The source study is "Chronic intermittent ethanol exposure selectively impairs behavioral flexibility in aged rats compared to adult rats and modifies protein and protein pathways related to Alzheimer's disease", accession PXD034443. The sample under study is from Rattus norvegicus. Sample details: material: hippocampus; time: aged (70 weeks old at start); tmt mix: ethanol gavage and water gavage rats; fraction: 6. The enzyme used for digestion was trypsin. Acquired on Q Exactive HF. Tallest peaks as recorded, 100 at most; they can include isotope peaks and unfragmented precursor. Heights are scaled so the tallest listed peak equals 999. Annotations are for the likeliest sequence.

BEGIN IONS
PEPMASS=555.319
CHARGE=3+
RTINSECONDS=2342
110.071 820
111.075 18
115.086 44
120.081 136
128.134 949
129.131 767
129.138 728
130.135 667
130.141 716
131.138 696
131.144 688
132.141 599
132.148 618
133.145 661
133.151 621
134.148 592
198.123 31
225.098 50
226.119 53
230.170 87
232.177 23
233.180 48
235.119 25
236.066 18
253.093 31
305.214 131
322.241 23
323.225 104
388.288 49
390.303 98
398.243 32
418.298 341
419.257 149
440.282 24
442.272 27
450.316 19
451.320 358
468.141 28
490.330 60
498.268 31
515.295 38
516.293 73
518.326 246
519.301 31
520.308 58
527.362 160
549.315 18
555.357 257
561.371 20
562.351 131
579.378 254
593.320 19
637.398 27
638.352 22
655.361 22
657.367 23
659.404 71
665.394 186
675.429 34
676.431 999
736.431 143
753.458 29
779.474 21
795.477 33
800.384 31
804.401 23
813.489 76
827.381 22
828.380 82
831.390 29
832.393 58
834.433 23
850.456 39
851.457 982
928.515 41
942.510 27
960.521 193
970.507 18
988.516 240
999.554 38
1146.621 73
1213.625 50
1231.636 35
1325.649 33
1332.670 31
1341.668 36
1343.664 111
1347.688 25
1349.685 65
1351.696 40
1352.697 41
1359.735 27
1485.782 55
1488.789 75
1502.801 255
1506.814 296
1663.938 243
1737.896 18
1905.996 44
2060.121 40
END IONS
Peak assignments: imm. H = 110.071 | imm. H M+1 = 111.075 | imm. F = 120.081 | tag reporter = 128.134 | tag reporter = 129.131 | tag reporter = 129.138 | tag reporter = 130.135 | tag reporter = 130.141 | tag reporter = 131.138 | tag reporter = 131.144 | tag reporter = 132.141 | tag reporter = 132.148 | tag reporter = 133.145 | tag reporter = 133.151 | tag reporter = 134.148 | int. PQ-CO = 198.123 | int. DH-CO = 225.098 | int. PQ = 226.119 | int. HP = 235.119 | int. DH = 253.093 | cleaved tag = 305.214 | b1 = 419.257 | y1 = 451.320 | a2 = 490.330 | b2 = 518.326 | precursor-H2O³⁺ = 549.315 | y2-H2O = 561.371 | y2-NH3 = 562.351 | y2 = 579.378 | a3 = 637.398 | y3-NH3 = 659.404 | b3 = 665.394 | y3 = 676.431 | b4 = 736.431 | y4-H2O = 795.477 | y4 = 813.489 | b5-NH3 = 834.433 | b5 = 851.457 | y5 = 928.515 | a6 = 960.521 | b6-H2O = 970.507 | b6 = 988.516 | y6 = 999.554 | y7 = 1146.621 | b8 = 1213.625 | precursor = 1663.938
Candidates:
#1 [+304.2071]-NVFADHPQK[+304.2071] (very high)
Mods: a TMTpro tag on the N-terminus and a TMTpro tag on K9 | Molecular formula: C63[13C]14H120N16[15N]4O20 | Calculated mass: 1662.9339 Da | Intensity explained: 81% | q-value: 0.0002 | Protein match: AMSH-like protease (Stambpl1, M0RA63) | Location: 237-245 | Precursor neutral mass: 1662.935 Da